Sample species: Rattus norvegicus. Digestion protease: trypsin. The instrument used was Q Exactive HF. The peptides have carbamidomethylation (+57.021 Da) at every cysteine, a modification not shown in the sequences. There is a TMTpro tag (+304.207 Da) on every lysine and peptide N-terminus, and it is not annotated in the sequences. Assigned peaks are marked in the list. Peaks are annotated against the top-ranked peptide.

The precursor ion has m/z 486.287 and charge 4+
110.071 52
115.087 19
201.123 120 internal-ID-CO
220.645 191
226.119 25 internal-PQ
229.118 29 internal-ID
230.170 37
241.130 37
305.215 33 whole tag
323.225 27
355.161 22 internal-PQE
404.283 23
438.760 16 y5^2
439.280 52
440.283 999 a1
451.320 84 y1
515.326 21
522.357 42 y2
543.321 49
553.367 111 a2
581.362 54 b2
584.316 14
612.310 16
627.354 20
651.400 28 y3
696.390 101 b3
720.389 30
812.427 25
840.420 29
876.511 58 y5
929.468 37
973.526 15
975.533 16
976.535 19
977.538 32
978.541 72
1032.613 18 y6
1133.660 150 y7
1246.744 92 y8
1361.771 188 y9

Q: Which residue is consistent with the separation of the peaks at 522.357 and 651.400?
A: A difference of 129.043 is observed; it matches glutamate (E), residue mass 129.043.

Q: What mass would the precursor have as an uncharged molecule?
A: M = (m/z − 1.00728) × 4 = 1941.119 Da.

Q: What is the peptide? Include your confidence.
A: YIDITRPQEAK [99%]

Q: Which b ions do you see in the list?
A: b2 and b3.

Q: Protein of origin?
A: Reticulon-1 (Rtn1, Q64548), residues 194 to 204.

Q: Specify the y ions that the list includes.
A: y1, y2, y3, y5, y6, y7, y8 and y9.

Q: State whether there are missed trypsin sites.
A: Missed cleavages: none.